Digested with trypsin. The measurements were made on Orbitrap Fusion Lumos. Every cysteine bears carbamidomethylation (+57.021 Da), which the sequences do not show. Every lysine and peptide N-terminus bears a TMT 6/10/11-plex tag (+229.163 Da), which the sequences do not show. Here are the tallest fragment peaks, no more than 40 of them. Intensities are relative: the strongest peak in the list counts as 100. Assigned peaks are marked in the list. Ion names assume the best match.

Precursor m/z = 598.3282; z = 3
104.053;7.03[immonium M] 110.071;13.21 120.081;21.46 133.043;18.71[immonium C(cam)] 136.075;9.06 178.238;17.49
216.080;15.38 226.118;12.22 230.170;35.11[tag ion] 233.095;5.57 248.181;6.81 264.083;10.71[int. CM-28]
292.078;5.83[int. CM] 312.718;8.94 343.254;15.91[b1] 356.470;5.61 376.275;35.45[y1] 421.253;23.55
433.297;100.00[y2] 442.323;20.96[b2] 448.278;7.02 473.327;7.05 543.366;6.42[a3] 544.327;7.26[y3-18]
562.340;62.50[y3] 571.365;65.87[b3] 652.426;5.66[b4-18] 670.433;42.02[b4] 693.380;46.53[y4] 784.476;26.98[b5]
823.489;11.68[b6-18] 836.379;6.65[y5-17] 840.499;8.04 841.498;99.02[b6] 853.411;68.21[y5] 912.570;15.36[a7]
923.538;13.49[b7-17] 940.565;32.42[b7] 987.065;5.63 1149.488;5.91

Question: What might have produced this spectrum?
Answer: {"IVEVNGVCMEGK": "secure, 99%"}